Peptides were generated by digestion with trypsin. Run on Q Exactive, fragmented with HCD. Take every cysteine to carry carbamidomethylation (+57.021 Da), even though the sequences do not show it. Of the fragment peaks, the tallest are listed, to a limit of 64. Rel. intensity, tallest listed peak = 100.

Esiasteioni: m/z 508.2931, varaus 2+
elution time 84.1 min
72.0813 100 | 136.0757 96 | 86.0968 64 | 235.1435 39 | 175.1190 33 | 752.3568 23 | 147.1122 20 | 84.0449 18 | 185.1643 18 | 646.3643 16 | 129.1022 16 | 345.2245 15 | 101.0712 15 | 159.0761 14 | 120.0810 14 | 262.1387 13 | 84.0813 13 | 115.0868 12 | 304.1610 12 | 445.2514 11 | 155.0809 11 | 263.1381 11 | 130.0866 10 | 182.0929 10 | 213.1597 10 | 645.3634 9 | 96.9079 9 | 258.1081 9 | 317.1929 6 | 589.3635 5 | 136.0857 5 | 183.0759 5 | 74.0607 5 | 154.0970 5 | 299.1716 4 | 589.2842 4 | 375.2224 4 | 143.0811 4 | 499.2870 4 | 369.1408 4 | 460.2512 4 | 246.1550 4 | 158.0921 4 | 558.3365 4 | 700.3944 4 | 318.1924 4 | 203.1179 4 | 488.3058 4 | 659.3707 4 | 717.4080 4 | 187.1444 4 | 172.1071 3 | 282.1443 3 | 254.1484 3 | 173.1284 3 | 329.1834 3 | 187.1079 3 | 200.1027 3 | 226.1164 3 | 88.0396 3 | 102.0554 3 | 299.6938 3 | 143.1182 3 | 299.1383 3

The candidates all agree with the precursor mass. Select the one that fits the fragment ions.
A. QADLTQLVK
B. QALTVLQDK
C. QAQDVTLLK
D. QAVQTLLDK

D, sequence QAVQTLLDK. Matched b and y ions by option: 2 for A, 3 for B, 2 for C and 7 for D.

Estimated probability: 99%
Fragment ions:
- 72.0813: immonium V
- 74.0607: immonium T
- 84.0449: immonium Q-NH3
- 84.0813: immonium K-NH3
- 86.0968: immonium L/I
- 88.0396: immonium D
- 101.0712: a1+
- 129.1022: y1-H2O+
- 130.0866: y1-NH3+
- 147.1122: y1+
- 172.1071: a2+
- 182.0929: b2-H2O+
- 183.0759: b2-NH3+
- 200.1027: b2+
- 262.1387: y2+
- 282.1443: b3-NH3+
- 299.1716: b3+
- 329.1834: internal VQT
- 375.2224: y3+
- 488.3058: y4+
- 499.2870: p-H2O++
- 717.4080: y6+